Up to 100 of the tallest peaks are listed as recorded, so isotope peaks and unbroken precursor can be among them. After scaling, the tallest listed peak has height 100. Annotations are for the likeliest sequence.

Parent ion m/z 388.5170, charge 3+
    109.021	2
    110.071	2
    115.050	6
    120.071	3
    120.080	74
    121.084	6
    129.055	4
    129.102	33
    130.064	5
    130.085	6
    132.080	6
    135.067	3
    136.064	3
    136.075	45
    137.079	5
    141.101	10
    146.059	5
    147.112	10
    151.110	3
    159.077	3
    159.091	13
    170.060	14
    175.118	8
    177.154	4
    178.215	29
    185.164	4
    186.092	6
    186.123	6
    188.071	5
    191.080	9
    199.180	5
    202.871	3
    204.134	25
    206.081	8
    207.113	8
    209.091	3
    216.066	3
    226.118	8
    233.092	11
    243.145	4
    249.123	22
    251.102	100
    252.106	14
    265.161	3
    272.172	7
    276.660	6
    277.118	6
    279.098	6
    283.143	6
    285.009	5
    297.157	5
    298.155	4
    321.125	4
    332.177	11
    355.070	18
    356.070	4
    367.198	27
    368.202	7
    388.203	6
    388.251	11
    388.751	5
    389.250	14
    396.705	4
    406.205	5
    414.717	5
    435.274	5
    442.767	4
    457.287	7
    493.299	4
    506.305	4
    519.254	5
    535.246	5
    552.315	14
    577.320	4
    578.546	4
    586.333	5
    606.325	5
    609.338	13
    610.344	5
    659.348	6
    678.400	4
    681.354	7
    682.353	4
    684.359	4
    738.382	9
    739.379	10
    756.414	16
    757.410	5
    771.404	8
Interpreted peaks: y1 +K at 147.112; y2 +G at 204.134; y3 +Y at 367.198; y4 +K(gg) at 609.338; y5 +E at 738.382; b2 +DY at 279.098; y1-H2O at 129.102; y1-NH3 at 130.085; y2-H2O at 186.123; a2 at 251.102; FE-CO internal at 249.123; FE internal at 277.118; K(gg)Y internal at 406.205; FEK(gg) internal at 519.254; immonium F at 120.080; immonium Y at 136.075; immonium F isotope at 121.084; immonium Y isotope at 137.079; a2 isotope at 252.106; y3 isotope at 368.202; y4 isotope at 610.344
Proposed sequence: DYFEK(gg)YGK [0.99]
Chemical formula: C54H74N12O17
Cleavages seen: 6 of 7
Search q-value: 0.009
Protein: Heterogeneous nuclear ribonucleoprotein A3 (HNRNPA3, P51991)
Position in protein: 144-151
Protein's organism: Homo sapiens
Observed mass: 1162.529 Da
Order taken from the database: D1-Y2

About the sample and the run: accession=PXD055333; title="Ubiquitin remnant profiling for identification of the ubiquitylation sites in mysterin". Source species: Homo sapiens. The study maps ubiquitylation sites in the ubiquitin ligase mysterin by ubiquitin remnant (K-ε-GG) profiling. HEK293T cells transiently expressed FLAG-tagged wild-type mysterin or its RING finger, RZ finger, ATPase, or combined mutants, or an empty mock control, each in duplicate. The sample was digested using trypsin. Fragmentation by HCD; spectra measured on Orbitrap Fusion Lumos.